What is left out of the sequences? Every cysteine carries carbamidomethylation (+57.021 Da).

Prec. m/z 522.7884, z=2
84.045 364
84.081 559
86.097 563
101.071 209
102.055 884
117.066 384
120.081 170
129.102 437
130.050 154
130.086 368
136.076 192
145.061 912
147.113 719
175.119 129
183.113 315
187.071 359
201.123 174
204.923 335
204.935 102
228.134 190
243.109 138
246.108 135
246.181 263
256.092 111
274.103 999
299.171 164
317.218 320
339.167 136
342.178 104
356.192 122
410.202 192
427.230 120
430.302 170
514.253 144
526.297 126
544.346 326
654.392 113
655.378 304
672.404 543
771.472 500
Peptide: SGEVQNLAVK [0.99]
Modified residues: none
Chemical formula: C44H77N13O16
Error: +1.1 ppm
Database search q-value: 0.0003
Protein match: Cullin-associated NEDD8-dissociated protein 2 (Cand2, Q6ZQ73)
Location: 61-70
Order not fixed by the main ion series: S1-G2
Annotation: {"b(3)": 274.103, "b(2)": 145.061, "immonium E": 102.055, "y(1)": 147.113, "immonium L/I": 86.097, "immonium K-NH3": 84.081, "y(6)": 672.404, "y(7)": 771.472, "y(1)-H2O": 129.102, "a(2)": 117.066, "y(1)-NH3": 130.086, "immonium E-H2O": 84.045, "int GE": 187.071, "y(5)": 544.346, "y(3)": 317.218, "y(6)-NH3": 655.378, "y(2)": 246.181, "immonium Q": 101.071, "int VQ": 228.134, "y(4)": 430.302, "int NLA": 299.171, "int QN": 243.109, "a(3)": 246.108, "int QNL": 356.192, "int QNLA": 427.230, "b(3)-H2O": 256.092, "int VQN": 342.178}

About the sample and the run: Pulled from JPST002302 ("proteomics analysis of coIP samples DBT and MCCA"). The sample material stems from Mus musculus. The sample: genotype: wild type; treatment: IgG control pull-down. Protein digestion was performed with trypsin. Instrument = Q Exactive; fragmentation = HCD.